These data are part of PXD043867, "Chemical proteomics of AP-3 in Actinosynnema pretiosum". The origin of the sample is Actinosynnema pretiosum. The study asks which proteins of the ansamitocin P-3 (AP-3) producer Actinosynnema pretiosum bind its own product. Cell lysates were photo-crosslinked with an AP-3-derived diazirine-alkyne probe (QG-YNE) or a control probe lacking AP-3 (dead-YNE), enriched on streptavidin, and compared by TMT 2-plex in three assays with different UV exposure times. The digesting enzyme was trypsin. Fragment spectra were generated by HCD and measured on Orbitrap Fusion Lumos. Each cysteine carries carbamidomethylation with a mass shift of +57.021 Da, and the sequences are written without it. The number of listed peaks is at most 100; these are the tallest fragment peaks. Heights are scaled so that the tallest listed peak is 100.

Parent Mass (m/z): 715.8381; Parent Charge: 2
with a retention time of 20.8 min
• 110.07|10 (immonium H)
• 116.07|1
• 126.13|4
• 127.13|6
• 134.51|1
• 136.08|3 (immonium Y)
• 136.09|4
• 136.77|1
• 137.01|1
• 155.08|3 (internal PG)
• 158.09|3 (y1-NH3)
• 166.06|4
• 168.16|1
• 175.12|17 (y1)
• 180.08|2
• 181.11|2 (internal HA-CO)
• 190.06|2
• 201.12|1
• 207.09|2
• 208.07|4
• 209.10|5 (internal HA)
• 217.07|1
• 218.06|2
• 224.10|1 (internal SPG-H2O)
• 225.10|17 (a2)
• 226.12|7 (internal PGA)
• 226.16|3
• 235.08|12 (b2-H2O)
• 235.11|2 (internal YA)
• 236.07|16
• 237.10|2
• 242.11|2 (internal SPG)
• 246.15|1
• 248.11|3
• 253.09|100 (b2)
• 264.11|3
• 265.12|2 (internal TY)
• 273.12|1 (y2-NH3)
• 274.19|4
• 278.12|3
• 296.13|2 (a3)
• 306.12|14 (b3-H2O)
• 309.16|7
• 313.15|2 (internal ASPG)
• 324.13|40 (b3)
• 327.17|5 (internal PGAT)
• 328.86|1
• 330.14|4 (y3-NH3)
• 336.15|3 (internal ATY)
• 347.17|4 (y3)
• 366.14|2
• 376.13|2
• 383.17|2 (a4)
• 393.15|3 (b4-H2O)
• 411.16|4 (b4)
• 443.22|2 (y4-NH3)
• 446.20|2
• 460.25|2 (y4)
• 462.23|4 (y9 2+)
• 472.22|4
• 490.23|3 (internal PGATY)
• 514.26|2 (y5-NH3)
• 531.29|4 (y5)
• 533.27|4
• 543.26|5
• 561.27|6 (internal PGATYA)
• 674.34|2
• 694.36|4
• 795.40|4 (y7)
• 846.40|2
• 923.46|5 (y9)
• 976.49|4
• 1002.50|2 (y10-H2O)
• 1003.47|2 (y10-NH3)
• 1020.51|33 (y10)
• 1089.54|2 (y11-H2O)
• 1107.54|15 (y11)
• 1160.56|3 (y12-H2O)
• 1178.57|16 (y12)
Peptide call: DHASPGATYAIGDR (confidence 99%)
PTMs: none; Molecular formula: C60H91N19O22; Calculated mass: 1429.6586 Da; Precursor error: +2.1 ppm; Matched intensity: 77%; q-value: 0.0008; Protein's organism: Actinosynnema pretiosum; Precursor neutral mass: 1429.662 Da; Order taken from the database: D1-H2, G6-A7, T8-Y9, G12-D13